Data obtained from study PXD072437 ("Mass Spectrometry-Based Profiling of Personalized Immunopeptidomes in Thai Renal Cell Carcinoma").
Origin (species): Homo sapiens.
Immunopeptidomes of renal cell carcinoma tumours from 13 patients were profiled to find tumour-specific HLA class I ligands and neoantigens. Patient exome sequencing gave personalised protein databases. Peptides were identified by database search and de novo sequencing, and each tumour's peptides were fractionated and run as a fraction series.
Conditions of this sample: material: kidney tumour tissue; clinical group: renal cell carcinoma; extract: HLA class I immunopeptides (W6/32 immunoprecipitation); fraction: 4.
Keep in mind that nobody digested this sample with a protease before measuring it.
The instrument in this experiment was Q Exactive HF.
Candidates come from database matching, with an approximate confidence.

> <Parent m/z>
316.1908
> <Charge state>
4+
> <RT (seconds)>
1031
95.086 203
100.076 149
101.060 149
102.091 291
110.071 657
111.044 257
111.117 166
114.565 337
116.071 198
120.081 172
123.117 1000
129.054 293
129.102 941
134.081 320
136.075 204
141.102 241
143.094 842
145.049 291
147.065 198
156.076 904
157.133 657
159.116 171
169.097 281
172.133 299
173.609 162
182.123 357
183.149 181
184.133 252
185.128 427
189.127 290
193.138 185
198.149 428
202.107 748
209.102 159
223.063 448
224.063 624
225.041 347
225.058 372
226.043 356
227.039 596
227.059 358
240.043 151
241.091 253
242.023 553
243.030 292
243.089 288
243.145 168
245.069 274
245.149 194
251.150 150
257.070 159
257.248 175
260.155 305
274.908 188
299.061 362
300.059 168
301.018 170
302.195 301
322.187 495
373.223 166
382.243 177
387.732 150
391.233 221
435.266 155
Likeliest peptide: KYVPAIAHLIH
Reliability: 0.90
Explained intensity: 14%
Cleavages seen: 5 of 10
From protein: Probable serine carboxypeptidase CPVL (CPVL, Q9H3G5)
Measured neutral mass: 1260.734 Da
Order taken from the database: K1-V3, A5-A7
Ion assignments:
y1 156.076
Imm-H 110.071
y4++ 260.155
b3 391.233
Imm-Y 136.075
y3 382.243
b3-H2O 373.223
y7++ 387.732
y2-H2O 251.150